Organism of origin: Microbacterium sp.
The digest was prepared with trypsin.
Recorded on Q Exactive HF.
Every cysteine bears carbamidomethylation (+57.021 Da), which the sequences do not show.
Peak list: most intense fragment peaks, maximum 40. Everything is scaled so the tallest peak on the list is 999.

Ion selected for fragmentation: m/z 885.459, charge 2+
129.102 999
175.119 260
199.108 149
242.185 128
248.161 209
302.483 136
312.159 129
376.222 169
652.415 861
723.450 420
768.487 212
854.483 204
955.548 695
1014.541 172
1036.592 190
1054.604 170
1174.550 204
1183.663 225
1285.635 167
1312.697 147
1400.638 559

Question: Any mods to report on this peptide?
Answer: Nope.

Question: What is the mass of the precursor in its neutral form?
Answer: The value is 1768.903 Da, the product of (m/z − 1.00728) and 2.

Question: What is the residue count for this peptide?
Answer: Residue count: 17.

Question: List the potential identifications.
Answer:
#1 ASIDAEEVTMAPPALVR 0.99

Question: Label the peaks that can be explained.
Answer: 175.12 y1, 652.42 y6, 723.45 y7, 854.48 y8, 955.55 y9, 1054.60 y10, 1183.66 y11, 1312.70 y12, 1036.59 y10-H2O

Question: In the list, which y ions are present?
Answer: y1, y6, y7, y8, y9, y10, y11 and y12.

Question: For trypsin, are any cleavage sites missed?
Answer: Count: 0.

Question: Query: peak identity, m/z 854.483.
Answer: m/z 854.483 corresponds to y8, i.e. the last 8 residues (MAPPALVR), charge 1+.